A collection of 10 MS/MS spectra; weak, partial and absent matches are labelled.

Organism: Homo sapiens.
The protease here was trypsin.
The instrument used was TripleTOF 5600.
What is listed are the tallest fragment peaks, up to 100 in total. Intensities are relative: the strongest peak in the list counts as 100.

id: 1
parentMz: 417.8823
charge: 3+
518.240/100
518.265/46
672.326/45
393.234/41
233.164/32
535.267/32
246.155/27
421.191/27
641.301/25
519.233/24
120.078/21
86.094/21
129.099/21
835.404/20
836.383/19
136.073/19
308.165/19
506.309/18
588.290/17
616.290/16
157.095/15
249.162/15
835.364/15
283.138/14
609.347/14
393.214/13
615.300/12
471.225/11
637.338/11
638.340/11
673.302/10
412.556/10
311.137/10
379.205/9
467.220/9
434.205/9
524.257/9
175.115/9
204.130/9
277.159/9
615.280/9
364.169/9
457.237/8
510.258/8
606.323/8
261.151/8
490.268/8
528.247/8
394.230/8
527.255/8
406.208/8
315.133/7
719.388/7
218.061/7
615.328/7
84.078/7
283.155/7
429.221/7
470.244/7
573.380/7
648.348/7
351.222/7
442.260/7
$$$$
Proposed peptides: {"GVLFYGPPGC(+57.02)GK": "99%"}
Marked peaks: {"518.240": "y(5)", "672.326": "y(7)", "421.191": "y(4)", "86.094": "Imm-L/I", "136.073": "Imm-Y", "157.095": "b(2)", "835.364": "y(8)", "609.347": "a(6)", "615.300": "y(6)", "637.338": "b(6)", "364.169": "y(3)"}

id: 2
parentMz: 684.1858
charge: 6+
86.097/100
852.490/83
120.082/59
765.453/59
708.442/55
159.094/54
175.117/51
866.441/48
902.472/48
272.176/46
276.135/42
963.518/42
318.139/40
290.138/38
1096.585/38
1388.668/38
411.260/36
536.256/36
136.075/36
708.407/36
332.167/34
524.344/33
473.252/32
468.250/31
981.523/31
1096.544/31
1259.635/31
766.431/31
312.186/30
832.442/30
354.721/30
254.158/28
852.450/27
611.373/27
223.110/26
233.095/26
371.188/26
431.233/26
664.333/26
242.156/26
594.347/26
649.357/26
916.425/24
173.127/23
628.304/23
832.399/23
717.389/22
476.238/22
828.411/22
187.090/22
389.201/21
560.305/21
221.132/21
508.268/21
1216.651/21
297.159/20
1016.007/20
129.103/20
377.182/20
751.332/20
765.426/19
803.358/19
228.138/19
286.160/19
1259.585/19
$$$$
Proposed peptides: {"YSVWIGGSILASLSTFQQMWISKQEYDESGPSIVHR": "90%"}
Marked peaks: {"86.097": "Imm-L/I", "852.490": "y(8)", "120.082": "Imm-F", "159.094": "Imm-W", "175.117": "y(1)", "866.441": "y(15)++", "963.518": "y(9)-H2O", "1388.668": "y(12)", "536.256": "b(4)", "136.075": "Imm-Y", "708.407": "y(6)", "332.167": "b(3)-H2O", "524.344": "y(4)", "981.523": "y(9)", "1096.544": "y(10)", "312.186": "y(2)", "254.158": "y(4)-NH3++", "611.373": "y(5)", "223.110": "a(2)", "233.095": "b(2)-H2O", "594.347": "y(5)-NH3", "832.399": "b(8)-H2O", "1216.651": "b(12)-H2O", "1016.007": "y(17)++", "377.182": "int TFQ", "765.426": "y(7)", "1259.585": "y(11)"}

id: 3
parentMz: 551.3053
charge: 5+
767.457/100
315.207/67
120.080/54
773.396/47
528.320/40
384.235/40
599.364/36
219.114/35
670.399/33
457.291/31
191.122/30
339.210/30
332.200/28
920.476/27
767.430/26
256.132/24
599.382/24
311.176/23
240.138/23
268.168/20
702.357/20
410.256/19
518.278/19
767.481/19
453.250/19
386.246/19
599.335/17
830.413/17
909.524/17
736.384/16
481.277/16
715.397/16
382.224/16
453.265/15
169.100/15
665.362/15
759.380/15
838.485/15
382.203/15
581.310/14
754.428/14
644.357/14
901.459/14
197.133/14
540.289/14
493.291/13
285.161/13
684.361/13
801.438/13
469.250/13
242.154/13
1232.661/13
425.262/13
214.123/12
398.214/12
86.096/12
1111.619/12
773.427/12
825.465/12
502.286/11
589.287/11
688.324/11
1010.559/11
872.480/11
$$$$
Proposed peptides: {"AFLADPSAFVAAAPVAAATTAAPAAAAAPAK": "90%"}
Marked peaks: {"315.207": "y(3)", "120.080": "Imm-F", "773.396": "b(8)", "528.320": "y(6)", "384.235": "y(9)++", "599.364": "y(7)", "219.114": "b(2)", "670.399": "y(8)", "191.122": "a(2)", "332.200": "b(3)", "920.476": "b(9)", "767.430": "y(9)", "256.132": "int PSA", "311.176": "int AAAP", "240.138": "int AAP", "268.168": "int APV", "702.357": "b(7)", "453.250": "int PAAAAA", "386.246": "y(4)", "909.524": "y(11)", "838.485": "y(10)", "285.161": "int AAAA", "242.154": "int VAA", "1232.661": "b(13)", "214.123": "int AAA", "86.096": "Imm-L/I", "1111.619": "y(13)", "1010.559": "y(12)"}

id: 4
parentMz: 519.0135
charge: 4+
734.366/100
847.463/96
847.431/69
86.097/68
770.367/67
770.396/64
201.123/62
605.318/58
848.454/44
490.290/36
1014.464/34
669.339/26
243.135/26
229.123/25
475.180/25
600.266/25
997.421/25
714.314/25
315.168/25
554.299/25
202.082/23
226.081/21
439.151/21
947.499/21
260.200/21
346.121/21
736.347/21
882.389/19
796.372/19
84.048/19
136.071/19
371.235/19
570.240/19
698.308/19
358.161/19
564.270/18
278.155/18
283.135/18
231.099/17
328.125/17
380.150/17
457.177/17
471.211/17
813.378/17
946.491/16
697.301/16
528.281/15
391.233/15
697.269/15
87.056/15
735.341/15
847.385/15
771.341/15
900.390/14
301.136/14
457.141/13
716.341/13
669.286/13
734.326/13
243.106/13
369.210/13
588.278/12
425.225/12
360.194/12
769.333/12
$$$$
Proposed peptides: {"VENQENVSNLVIEDTELK": "99%"}
Marked peaks: {"734.366": "y(6)", "847.431": "y(7)", "86.097": "Imm-L/I", "201.123": "a(2)", "605.318": "y(5)", "490.290": "y(4)", "1014.464": "b(9)", "243.135": "int IE", "229.123": "b(2)", "600.266": "b(5)", "997.421": "b(9)-NH3", "714.314": "b(6)", "315.168": "a(3)", "202.082": "int SN", "260.200": "y(2)", "882.389": "b(8)-H2O", "371.235": "y(3)-H2O", "358.161": "int IED", "231.099": "int TE", "471.211": "b(4)", "813.378": "b(7)", "946.491": "y(8)", "697.269": "b(6)-NH3", "87.056": "Imm-N", "900.390": "b(8)", "716.341": "y(6)-H2O", "588.278": "y(5)-NH3"}

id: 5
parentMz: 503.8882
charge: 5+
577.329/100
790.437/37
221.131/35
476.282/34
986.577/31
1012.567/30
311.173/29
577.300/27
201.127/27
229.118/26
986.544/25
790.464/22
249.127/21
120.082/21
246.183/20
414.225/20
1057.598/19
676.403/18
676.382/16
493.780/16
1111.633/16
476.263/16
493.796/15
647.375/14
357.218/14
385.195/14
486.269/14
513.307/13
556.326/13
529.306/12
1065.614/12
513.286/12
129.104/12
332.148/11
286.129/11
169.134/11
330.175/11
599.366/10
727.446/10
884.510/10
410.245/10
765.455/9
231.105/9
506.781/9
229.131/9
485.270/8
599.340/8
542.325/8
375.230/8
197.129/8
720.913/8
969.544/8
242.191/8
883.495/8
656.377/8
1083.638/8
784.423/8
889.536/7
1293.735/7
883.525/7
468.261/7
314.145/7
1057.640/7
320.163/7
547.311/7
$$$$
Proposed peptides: {"VETGVLKPGMVVTFAPVNVTTEVK": "99%"}
Marked peaks: {"577.329": "y(5)", "790.437": "y(7)", "221.131": "int TF-CO", "1012.567": "b(10)", "311.173": "int PVN", "201.127": "a(2)", "229.118": "b(2)", "986.544": "y(9)", "249.127": "int TF", "120.082": "Imm-F", "246.183": "y(2)", "1057.598": "y(10)", "676.382": "y(6)", "493.780": "y(9)++", "1111.633": "b(11)", "476.263": "y(4)", "647.375": "b(13)-H2O++", "357.218": "y(3)-H2O", "385.195": "int PGMV", "486.269": "b(5)", "556.326": "b(11)++", "529.306": "y(10)++", "129.104": "y(1)-H2O", "332.148": "int TTE", "169.134": "int PV-CO", "727.446": "b(7)", "410.245": "int PVNV", "506.781": "b(10)++", "485.270": "y(9)-NH3++", "599.340": "b(6)", "375.230": "y(3)", "197.129": "int PV", "720.913": "b(14)-H2O++", "969.544": "y(9)-NH3", "656.377": "b(13)++", "1083.638": "a(11)", "1293.735": "b(13)-H2O", "320.163": "int TFA", "547.311": "b(11)-H2O++"}

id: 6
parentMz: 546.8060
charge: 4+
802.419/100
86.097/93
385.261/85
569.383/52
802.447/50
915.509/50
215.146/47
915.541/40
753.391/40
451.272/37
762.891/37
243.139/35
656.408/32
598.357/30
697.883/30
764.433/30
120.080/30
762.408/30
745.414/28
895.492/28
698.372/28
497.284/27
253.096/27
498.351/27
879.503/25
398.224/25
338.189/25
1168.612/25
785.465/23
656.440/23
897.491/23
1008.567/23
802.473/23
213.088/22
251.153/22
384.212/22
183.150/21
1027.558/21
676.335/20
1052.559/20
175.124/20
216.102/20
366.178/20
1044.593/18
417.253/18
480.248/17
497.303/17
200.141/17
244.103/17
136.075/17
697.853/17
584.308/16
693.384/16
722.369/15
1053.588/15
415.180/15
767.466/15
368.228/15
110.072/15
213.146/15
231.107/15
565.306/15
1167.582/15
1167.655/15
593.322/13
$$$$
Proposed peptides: {"VFHLPTTTFIGGQESALPLR": "90%"}
Marked peaks: {"86.097": "Imm-L/I", "385.261": "y(3)", "569.383": "y(5)", "656.408": "y(6)", "120.080": "Imm-F", "745.414": "y(14)++", "895.492": "y(8)-H2O", "497.284": "b(4)", "498.351": "y(4)", "398.224": "int FHL", "785.465": "y(7)", "897.491": "b(8)", "384.212": "b(3)", "1027.558": "y(10)", "368.228": "y(3)-NH3", "110.072": "Imm-H"}

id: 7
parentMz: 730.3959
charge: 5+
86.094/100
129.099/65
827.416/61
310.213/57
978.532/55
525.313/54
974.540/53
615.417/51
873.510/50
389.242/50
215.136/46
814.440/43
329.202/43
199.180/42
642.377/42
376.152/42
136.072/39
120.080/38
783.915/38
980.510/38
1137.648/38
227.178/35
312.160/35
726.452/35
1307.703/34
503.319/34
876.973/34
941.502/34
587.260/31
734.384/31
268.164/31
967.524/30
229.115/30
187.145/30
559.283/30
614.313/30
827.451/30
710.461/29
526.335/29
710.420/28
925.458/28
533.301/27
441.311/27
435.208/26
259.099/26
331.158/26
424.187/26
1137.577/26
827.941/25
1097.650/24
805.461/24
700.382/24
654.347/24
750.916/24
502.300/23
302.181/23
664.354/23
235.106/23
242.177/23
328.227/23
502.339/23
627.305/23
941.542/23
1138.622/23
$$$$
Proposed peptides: {"LTISPDYAYGATGHPGIIPPHATLVFDVELLKLE": "60%"}
Marked peaks: {"86.094": "Imm-L/I", "310.213": "b(3)-H2O", "615.417": "y(5)", "389.242": "y(3)", "215.136": "b(2)", "376.152": "int PDY", "120.080": "Imm-F", "726.452": "y(6)-H2O", "941.502": "y(8)-NH3", "268.164": "int PGI", "187.145": "a(2)", "805.461": "y(14)-NH3++", "328.227": "b(3)"}

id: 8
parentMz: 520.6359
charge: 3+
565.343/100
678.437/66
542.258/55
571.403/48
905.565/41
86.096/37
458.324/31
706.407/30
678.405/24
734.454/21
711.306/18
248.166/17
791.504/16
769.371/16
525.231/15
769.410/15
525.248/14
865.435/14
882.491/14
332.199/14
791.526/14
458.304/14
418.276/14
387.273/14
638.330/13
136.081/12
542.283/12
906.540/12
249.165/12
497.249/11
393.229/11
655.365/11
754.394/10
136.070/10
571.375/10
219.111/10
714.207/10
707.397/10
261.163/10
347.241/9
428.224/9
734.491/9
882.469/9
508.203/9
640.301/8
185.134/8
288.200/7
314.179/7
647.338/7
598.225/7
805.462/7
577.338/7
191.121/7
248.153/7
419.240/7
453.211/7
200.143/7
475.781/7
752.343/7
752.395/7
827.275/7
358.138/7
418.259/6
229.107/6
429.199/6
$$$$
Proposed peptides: {"LAENNINLIFAVTK": "90%"}
Marked peaks: {"565.343": "y(5)", "542.258": "b(5)", "86.096": "Imm-L/I", "678.405": "y(6)", "791.504": "y(7)", "769.371": "b(7)", "525.231": "b(5)-NH3", "865.435": "b(8)-NH3", "332.199": "int IFA", "882.469": "b(8)", "752.343": "b(7)-NH3", "358.138": "int ENN", "418.259": "y(4)"}

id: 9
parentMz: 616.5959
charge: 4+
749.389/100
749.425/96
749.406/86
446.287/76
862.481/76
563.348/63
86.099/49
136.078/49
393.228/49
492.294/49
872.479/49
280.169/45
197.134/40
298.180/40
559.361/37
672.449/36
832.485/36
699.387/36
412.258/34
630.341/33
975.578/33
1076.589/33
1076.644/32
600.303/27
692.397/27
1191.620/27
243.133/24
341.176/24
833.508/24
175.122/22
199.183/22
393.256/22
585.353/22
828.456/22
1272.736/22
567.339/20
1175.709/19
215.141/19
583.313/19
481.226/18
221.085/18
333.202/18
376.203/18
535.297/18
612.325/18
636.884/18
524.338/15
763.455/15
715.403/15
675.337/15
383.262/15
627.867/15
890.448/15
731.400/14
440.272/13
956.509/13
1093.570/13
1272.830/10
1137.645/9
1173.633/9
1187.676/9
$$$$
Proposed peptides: {"WTAISALEYGVPVTLIGEAVFAR": "90%"}
Marked peaks: {"749.389": "y(7)", "862.481": "y(8)", "86.099": "Imm-L/I", "136.078": "Imm-Y", "393.228": "y(3)", "492.294": "y(4)", "280.169": "int PVT-H2O", "298.180": "int PVT", "975.578": "y(9)", "1076.589": "y(10)", "1191.620": "b(11)", "175.122": "y(1)", "1272.736": "y(12)", "376.203": "y(3)-NH3", "612.325": "precursor-NH3++++", "675.337": "y(6)-NH3", "627.867": "y(12)-H2O++"}

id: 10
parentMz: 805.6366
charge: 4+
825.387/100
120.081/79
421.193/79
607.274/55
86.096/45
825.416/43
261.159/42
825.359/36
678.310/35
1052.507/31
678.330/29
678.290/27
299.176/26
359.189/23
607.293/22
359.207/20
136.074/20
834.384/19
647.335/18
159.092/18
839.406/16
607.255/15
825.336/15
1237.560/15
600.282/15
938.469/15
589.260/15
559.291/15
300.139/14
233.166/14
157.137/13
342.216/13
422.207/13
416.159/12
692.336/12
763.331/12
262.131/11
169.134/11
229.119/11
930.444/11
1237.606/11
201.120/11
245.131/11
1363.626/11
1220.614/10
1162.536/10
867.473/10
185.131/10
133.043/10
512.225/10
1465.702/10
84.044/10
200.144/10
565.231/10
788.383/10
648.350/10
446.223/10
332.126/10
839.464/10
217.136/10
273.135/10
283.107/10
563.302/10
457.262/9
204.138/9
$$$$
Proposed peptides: {"ALNWDSFNTGDC(+57.02)FILDLGQNIFAWC(+57.02)GGK": "99%"}
Marked peaks: {"120.081": "Imm-F", "421.193": "y(4)", "607.274": "y(5)", "86.096": "Imm-L/I", "261.159": "y(3)", "825.359": "y(7)", "678.310": "y(6)", "1052.507": "y(9)", "299.176": "b(3)", "834.384": "b(7)", "159.092": "Imm-W", "1237.560": "y(11)", "600.282": "b(5)", "938.469": "y(8)", "157.137": "a(2)", "416.159": "int NWD", "229.119": "int LD", "185.131": "b(2)", "133.043": "Imm-C(cam)", "1465.702": "y(13)", "84.044": "Imm-Q-NH3", "565.231": "int FAWC(+57.02)", "204.138": "y(2)"}